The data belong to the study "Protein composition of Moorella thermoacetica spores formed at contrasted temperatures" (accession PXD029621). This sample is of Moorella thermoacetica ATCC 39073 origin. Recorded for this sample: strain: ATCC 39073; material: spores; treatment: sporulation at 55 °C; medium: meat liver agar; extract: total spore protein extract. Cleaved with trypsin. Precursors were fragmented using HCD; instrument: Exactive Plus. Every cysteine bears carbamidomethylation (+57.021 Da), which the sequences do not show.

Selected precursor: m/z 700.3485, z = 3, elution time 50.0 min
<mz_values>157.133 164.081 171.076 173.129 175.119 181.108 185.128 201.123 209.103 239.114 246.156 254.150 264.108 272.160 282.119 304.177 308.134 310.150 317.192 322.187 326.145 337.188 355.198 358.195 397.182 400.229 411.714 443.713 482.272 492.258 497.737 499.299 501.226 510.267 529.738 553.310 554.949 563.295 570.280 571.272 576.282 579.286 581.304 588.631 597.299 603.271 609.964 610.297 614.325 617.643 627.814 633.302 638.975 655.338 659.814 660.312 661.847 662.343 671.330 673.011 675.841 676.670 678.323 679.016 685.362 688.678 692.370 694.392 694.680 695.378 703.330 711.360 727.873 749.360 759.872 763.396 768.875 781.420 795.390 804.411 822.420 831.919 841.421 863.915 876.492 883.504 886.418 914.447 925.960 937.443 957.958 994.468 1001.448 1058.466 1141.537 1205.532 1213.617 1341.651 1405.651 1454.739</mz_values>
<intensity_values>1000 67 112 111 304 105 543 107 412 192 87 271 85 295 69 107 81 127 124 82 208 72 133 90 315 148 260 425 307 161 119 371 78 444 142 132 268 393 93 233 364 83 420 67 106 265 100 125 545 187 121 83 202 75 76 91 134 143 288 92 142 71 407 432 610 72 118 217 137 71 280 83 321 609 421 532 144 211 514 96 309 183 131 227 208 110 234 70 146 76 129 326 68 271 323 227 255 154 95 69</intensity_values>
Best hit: ALSTHALSIFGDHADVM[Oxidation]AAR (99%)
Mods: oxidation on M17
Theoretical neutral mass: 2098.0266 Da
Explained intensity: 86%
Cleavages seen: 18 of 19
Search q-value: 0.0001
Residues whose order the peaks leave open: V16-M17
Labelled peaks: 175.12: y1 | 246.16: y2 | 317.19: y3 | 563.30: y5 | 678.32: y6 | 749.36: y7 | 886.42: y8 | 443.71: y8++ | 1001.45: y9 | 501.23: y9++ | 1058.47: y10 | 529.74: y10++ | 1205.53: y11 | 603.27: y11++ | 659.81: y12++ | 1405.65: y13 | 703.33: y13++ | 759.87: y14++ | 795.39: y15++ | 863.92: y16++ | 914.45: y17++ | 609.96: y17+++ | 957.96: y18++ | 638.98: y18+++ | 676.67: y19+++ | 185.13: b2 | 272.16: b3 | 510.27: b5 | 581.30: b6 | 694.39: b7 | 781.42: b8 | 1213.62: b12 | 675.84: b13++ | 711.36: b14++ | 768.88: b15++ | 400.23: y4-CH4SO | 499.30: y5-CH4SO | 614.33: y6-CH4SO | 660.31: y6-H2O | 685.36: y7-CH4SO | 822.42: y8-CH4SO | 411.71: y8-CH4SO++ | 937.44: y9-CH4SO | 994.47: y10-CH4SO | 497.74: y10-CH4SO++ | 1141.54: y11-CH4SO | 571.27: y11-CH4SO++ | 627.81: y12-CH4SO++ | 1341.65: y13-CH4SO | 671.33: y13-CH4SO++ | 1454.74: y14-CH4SO | 727.87: y14-CH4SO++ | 763.40: y15-CH4SO++ | 831.92: y16-CH4SO++ | 925.96: y18-CH4SO++ | 254.15: b3-H2O | 355.20: b4-H2O | 492.26: b5-H2O | 876.49: b9-H2O | 157.13: a2 | 482.27: a5 | 553.31: a6 | 679.02: precursor-CH4SO+++ | 694.68: precursor-NH3+++ | 173.13: int(LS-CO) | 181.11: int(HA-CO) | 201.12: int(LS) | 209.10: int(HA) | 239.11: int(TH) | 308.13: int(STH-H2O) | 310.15: int(THA) | 322.19: int(HAL) | 326.15: int(STH) | 397.18: int(STHA) | 610.30: y17+++ iso1